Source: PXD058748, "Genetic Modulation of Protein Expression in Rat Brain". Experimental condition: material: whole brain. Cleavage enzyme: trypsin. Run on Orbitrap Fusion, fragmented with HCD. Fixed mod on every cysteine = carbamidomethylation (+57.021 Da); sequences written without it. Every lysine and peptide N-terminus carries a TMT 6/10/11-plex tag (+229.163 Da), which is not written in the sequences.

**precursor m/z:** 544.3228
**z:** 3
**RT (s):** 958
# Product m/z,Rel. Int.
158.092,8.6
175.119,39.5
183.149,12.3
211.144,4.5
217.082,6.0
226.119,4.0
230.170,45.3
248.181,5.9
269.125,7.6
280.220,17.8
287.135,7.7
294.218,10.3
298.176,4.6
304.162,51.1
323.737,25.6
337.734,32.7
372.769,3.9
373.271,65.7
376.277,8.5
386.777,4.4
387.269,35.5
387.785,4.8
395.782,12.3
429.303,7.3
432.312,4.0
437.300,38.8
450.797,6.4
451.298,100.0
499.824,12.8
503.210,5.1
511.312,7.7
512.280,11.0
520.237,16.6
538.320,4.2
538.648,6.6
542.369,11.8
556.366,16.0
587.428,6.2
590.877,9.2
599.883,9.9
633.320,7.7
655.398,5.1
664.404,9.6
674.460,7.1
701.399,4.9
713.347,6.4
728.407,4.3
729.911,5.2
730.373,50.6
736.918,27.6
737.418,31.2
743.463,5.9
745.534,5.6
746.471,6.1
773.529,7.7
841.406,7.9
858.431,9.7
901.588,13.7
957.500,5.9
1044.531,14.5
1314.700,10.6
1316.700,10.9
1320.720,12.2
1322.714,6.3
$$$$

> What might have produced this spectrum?
KSVQPISEER
Reliability: confident, 99%

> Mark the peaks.
158.09: y1-NH3 | 175.12: y1 | 183.15: int(PI-CO) | 211.14: int(PI) | 217.08: int(SE) | 226.12: int(QP) | 230.17: whole tag | 287.14: y2-NH3 | 294.22: b1 2+ | 298.18: int(PIS) | 304.16: y2 | 337.73: b2 2+ | 387.27: b3 2+ | 451.30: b4 2+ | 499.82: b5 2+ | 503.21: y4-NH3 | 520.24: y4 | 538.32: precursor-H2O 3+ | 538.65: precursor-NH3 3+ | 556.37: b6 2+ | 587.43: b1 | 590.88: b7-H2O 2+ | 599.88: b7 2+ | 633.32: y5 | 655.40: b8-H2O 2+ | 664.40: b8 2+ | 674.46: b2 | 713.35: y6-NH3 | 730.37: y6 | 745.53: a3 | 773.53: b3 | 841.41: y7-NH3 | 858.43: y7 | 901.59: b4 | 957.50: y8 | 1044.53: y9

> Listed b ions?
b1, b2, b3, b4, b5, b6, b7 and b8.